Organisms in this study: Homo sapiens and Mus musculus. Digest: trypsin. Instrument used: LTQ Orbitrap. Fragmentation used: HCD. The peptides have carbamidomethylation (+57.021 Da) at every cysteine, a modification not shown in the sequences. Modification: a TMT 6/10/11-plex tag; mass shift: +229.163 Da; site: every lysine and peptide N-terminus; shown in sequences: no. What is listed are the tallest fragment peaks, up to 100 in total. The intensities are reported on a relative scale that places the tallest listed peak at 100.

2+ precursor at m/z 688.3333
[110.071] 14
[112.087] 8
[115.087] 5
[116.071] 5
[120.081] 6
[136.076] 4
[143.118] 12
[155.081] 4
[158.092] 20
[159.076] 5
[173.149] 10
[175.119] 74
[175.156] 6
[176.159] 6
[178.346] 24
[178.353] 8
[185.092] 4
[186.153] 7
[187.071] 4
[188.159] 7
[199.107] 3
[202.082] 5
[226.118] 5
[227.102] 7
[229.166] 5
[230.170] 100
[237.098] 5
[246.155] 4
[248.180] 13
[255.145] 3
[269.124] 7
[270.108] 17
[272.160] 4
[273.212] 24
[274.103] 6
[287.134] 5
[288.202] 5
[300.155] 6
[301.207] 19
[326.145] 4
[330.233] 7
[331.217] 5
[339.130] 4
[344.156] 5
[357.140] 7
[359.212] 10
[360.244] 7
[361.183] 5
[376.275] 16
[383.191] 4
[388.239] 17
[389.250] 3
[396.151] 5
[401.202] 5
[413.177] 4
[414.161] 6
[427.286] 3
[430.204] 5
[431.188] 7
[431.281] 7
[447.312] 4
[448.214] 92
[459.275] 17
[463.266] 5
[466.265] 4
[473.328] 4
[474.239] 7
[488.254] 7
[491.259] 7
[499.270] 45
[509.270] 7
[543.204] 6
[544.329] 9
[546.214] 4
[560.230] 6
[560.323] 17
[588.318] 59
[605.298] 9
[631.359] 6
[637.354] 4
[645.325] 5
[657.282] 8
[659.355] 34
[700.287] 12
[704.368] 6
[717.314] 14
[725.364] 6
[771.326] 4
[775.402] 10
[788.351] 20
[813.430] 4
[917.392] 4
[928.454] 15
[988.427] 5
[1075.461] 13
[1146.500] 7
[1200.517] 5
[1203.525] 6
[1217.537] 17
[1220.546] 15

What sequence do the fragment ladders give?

The precursor's neutral mass is 1374.652 Da, given m/z 688.3333 and charge 2+.

The y ladder begins at 19.018 (water plus a proton) and is read from the C-terminus:
y1 175.119: +156.101 = R
y(n) 361.183: +186.064 = a gap consistent with W, or A + D, or E + G
y(n) 448.214: +87.031 = S
y(n) 717.314: +269.100 = a stretch of undetermined residues
y(n) 788.351: +71.037 = A
y(n) 917.392: +129.041 = E
y(n) 988.427: +71.035 = A
y(n) 1075.461: +87.034 = S
Step from the final y ion to the whole peptide (MH+): 300.20 = A with the terminal +229.16

b ladder, starting at 1.007 for a proton, read from the N-terminus:
b1 301.207: +300.200 = A with the terminal +229.16
b2 388.239: +87.032 = S
b3 459.275: +71.036 = A
b4 588.318: +129.043 = E
b5 659.355: +71.037 = A
b7 813.430: +154.075 = a gap consistent with G + P
b8 928.454: +115.024 = D

Together the steps give ASAEA(154.075 Da)DS(186.064 Da)R, with each open stretch written as its mass.

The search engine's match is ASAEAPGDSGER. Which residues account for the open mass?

154.075 Da is PG, whose residues add up to 154.074.
186.064 Da is GE, whose residues add up to 186.064.
The peptide's calculated mass is 1374.658 Da.

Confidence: 0.99
Assigned peaks: 112.087 Imm-R-NH3 | 155.081 internal PG | 158.092 y1-NH3 | 159.076 internal SA | 175.119 y1 | 187.071 internal GE | 226.118 internal APG | 230.170 whole tag | 270.108 internal PGD | 273.212 a1 | 274.103 internal SGE | 287.134 y2-NH3 | 301.207 b1 | 344.156 y3-NH3 | 357.140 internal PGDS | 360.244 a2 | 361.183 y3 | 388.239 b2 | 414.161 internal PGDSG | 430.204 y4-H2O | 431.188 y4-NH3 | 431.281 a3 | 448.214 y4 | 459.275 b3 | 543.204 internal PGDSGE | 546.214 y5-NH3 | 560.323 a4 | 588.318 b4 | 631.359 a5 | 659.355 b5 | 700.287 y7-NH3 | 717.314 y7 | 771.326 y8-NH3 | 788.351 y8 | 813.430 b7 | 917.392 y9 | 928.454 b8 | 988.427 y10 | 1075.461 y11